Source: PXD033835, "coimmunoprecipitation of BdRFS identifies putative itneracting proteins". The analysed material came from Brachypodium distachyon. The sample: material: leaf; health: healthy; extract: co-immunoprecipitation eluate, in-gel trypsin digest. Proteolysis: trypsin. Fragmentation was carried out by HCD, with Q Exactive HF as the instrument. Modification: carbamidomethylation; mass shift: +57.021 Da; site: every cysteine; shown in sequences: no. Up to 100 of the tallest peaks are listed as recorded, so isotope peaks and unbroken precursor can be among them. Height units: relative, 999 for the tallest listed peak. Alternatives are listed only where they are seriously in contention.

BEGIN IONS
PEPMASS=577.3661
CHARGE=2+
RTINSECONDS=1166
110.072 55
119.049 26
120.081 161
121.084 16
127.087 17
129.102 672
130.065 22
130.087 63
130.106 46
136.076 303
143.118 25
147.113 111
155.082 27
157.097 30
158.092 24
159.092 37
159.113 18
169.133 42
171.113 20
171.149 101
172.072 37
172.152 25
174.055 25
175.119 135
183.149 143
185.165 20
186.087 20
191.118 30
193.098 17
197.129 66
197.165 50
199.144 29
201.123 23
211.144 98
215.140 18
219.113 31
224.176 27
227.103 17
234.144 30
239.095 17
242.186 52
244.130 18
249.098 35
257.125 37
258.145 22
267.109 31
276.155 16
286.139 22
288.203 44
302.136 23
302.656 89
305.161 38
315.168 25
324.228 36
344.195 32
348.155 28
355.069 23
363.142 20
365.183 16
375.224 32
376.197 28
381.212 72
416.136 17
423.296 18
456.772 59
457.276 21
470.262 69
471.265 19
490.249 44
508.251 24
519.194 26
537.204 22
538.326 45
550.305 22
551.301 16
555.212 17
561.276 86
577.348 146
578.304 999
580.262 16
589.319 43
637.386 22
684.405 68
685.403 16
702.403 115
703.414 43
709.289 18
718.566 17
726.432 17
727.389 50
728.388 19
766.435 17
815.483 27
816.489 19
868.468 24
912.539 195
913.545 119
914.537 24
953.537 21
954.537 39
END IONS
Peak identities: 129.102 -> y1-H2O, 130.087 -> y1-NH3, 130.106 -> y1-H2O iso1, 147.113 -> y1, 224.176 -> b2-H2O, 242.186 -> b2, 258.145 -> y2-H2O, 276.155 -> y2, 324.228 -> b6-NH3 2+, 375.224 -> y3, 456.772 -> y8 2+, 457.276 -> y8 2+ iso1, 490.249 -> y4, 589.319 -> y5, 702.403 -> y6, 815.483 -> y7, 816.489 -> y7 iso1, 912.539 -> y8, 913.545 -> y8 iso1
Peptide call: KIPILVDVEK (99%)
Mods: none
Formula: C54H96N12O15
Calculated monoisotopic mass: 1152.7118 Da
Error: +5.1 ppm
Backbone bonds with an ion: 8 of 9
Protein match: Carbohydrate kinase PfkB domain-containing protein (LOC100833701, I1I058)
Position in protein: 167-176
Species: Brachypodium distachyon